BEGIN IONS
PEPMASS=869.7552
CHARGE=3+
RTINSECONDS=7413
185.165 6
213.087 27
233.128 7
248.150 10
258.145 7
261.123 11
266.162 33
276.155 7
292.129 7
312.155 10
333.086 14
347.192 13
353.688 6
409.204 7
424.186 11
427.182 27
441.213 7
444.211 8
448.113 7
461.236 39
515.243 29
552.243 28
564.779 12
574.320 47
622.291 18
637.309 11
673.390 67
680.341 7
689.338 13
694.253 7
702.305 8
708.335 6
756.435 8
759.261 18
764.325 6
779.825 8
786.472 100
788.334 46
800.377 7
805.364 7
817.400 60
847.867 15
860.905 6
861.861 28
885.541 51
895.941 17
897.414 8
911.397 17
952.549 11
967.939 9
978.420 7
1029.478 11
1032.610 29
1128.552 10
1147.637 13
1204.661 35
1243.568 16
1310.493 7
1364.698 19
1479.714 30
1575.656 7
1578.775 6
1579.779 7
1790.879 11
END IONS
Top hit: HKPYYQPDVDC[Carbamidomethyl]GDFVIVINAEK
Est. probability: 0.99
Runners-up: n/a
PTMs: carbamidomethylation on C11; Molecular formula: C118H175N29O36S; Backbone bonds with an ion: 16 of 21; Measured neutral mass: 2606.244 Da; Stretches of unproven order: H1-K2, P3-Y5, P7-D8, E21-K22
Explained peaks: 213.09 [int(PD)], 233.13 [int(PY-28)], 248.15 [b2-18], 258.15 [y2-18], 261.12 [int(PY)], 266.16 [b2], 276.16 [y2], 292.13 [int(YQ)], 312.16 [int(PDV)], 333.09 [int(DC[Carbamidomethyl]G)], 347.19 [y3], 409.20 [b6(2+)], 424.19 [int(PYY)], 427.18 [int(PDVD)], 444.21 [y4-17], 448.11 [int(DC[Carbamidomethyl]GD)], 461.24 [y4], 515.24 [b8(2+)], 552.24 [int(PYYQ)], 564.78 [b9(2+)], 574.32 [y5], 622.29 [b10(2+)], 673.39 [y6], 689.34 [b5], 702.31 [b11(2+)], 764.33 [int(PYYQPD)], 779.83 [b13-17(2+)], 786.47 [y7], 788.33 [b13(2+)], 800.38 [b6-17], 817.40 [b6], 861.86 [b14(2+)], 885.54 [y8], 895.94 [y16(2+)], 911.40 [b15(2+)], 967.94 [b16(2+)], 1029.48 [b8], 1032.61 [y9], 1128.55 [b9], 1147.64 [y10], 1204.66 [y11], 1243.57 [b10], 1364.70 [y12], 1479.71 [y13], 1575.66 [b13], 1578.78 [y14], 1579.78 [y14 isotope], 1790.88 [y16]

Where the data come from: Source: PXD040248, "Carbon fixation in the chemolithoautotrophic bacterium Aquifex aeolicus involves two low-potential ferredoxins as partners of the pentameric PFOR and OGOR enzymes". The origin of the sample is Aquifex aeolicus. Sample conditions: strain: VF5; material: cells; medium: SME mineral medium with thiosulfate under H2/CO2; time: late exponential phase; extract: total protein extract (5% SDS), S-Trap digestion. For digestion, trypsin was used. Instrument: Q Exactive (fragmentation by HCD).